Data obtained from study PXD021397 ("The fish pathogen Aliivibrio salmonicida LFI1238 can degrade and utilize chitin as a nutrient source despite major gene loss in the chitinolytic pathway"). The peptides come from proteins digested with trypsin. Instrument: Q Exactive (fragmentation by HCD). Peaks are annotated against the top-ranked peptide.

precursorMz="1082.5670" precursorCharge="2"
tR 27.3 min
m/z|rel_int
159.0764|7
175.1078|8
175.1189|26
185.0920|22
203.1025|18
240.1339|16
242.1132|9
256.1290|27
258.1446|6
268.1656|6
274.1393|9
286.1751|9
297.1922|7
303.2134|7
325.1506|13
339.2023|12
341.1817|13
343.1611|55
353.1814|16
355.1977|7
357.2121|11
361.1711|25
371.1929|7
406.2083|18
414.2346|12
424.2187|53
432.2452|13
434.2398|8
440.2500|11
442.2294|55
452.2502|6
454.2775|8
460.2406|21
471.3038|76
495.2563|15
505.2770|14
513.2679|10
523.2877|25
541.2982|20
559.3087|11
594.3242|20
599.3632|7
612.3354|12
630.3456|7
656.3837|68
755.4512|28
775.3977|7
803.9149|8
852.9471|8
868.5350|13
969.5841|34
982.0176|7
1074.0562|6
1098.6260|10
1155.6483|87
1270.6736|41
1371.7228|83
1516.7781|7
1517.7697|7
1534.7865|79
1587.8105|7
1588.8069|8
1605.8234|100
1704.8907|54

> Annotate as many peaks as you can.
175.1189 y1+ +R
303.2134 y2+ +K
471.3038 y4+ +PA
599.3632 y5+ +Q
656.3837 y6+ +G
755.4512 y7+ +V
868.5350 y8+ +L
969.5841 y9+ +T
1098.6260 y10+ +E
1155.6483 y11+ +G
1270.6736 y12+ +D
1371.7228 y13+ +T
1534.7865 y14+ +Y
1605.8234 y15+ +A
1704.8907 y16+ +V
852.9471 y16++
203.1025 b2+ +TT
274.1393 b3+ +A
361.1711 b4+ +S
460.2406 b5+ +V
559.3087 b6+ +V
630.3456 b7+ +A
454.2775 y4-NH3+
1516.7781 y14-H2O+
1517.7697 y14-NH3+
1587.8105 y15-H2O+
1588.8069 y15-NH3+
185.0920 b2-H2O+
256.1290 b3-H2O+
343.1611 b4-H2O+
442.2294 b5-H2O+
541.2982 b6-H2O+
612.3354 b7-H2O+
775.3977 b8-H2O+
175.1078 a2+
432.2452 a5+
1074.0562 prec-NH3++
159.0764 internal AS
240.1339 internal ASV-H2O
258.1446 internal ASV
268.1656 internal SVV-H2O
286.1751 internal SVV
297.1922 internal PAK
357.2121 internal ASVV

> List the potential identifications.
{"TTASVVAYTDGETLVGQPAKR": "99%"}

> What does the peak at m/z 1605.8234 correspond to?
The annotation at m/z 1605.8234 is y15+, which stands for the last 15 residues (AYTDGETLVGQPAKR), charge 1+.